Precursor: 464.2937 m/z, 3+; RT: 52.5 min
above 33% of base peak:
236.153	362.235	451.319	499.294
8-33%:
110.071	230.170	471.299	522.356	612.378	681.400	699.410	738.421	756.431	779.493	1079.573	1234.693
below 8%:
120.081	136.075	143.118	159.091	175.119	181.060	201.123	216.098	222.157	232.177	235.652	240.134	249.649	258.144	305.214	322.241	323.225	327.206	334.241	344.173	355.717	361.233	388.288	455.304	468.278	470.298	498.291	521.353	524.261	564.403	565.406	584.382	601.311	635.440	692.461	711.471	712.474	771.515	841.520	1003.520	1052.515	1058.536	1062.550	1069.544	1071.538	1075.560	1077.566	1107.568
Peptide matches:
#1 [TMTpro]-GHLSGLAK[TMTpro] | 0.99
Modified residues: a TMTpro tag on the N-terminus and a TMTpro tag on K8; Molecular formula: C50[13C]14H109N13[15N]4O16; Matched intensity: 70%; Bond coverage: 7 of 7; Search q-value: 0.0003; Neutral mass: 1389.859 Da; Order taken from the database: none
Explained peaks:
451.319	y(1)
522.356	y(2)
635.440	y(3)
692.461	y(4)
779.493	y(5)
362.235	b(1)
499.294	b(2)
612.378	b(3)
699.410	b(4)
756.431	b(5)
681.400	b(4)-H2O
738.421	b(5)-H2O
334.241	a(1)
471.299	a(2)
584.382	a(3)
201.123	internal LS
240.134	internal LSG-H2O
258.144	internal LSG
110.071	imm. H
305.214	intact tag

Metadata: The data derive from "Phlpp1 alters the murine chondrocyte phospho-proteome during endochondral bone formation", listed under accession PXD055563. The sample was sourced from Mus musculus. Recorded for this sample: material: chondrocytes; extract: total protein (unenriched); fraction: 02. Protease used: trypsin. Data were collected on Orbitrap Fusion Lumos.